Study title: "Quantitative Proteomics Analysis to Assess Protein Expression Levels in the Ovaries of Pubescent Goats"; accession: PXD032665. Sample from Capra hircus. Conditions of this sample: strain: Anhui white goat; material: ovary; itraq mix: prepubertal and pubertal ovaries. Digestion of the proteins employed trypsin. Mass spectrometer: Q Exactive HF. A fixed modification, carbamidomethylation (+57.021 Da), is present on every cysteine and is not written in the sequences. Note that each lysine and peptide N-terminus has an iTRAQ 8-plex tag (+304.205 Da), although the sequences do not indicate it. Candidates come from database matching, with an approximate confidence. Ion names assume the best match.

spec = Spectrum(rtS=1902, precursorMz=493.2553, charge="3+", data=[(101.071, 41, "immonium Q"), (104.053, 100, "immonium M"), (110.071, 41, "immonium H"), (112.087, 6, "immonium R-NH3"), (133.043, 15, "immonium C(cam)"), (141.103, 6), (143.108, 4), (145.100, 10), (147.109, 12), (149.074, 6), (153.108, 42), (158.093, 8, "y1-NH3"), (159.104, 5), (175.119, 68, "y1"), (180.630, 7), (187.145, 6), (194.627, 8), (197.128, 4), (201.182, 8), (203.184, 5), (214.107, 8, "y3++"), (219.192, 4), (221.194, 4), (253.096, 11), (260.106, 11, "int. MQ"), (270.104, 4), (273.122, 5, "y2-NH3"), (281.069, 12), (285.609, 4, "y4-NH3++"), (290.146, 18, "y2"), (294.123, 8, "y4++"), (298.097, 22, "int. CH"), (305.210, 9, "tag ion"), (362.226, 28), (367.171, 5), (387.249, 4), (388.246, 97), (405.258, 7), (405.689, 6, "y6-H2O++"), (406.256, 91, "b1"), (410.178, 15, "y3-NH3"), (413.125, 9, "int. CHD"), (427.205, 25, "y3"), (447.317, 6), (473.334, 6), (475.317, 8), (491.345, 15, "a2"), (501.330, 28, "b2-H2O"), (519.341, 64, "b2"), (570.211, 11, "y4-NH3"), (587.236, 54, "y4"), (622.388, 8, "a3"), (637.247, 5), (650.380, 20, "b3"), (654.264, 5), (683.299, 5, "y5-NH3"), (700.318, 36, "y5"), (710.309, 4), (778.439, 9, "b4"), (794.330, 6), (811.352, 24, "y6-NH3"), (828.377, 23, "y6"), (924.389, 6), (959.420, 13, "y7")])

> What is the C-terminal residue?
Residue: arginine (R).

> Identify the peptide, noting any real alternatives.
TIMQLCHDR
ID confidence: very strong
Other contenders: none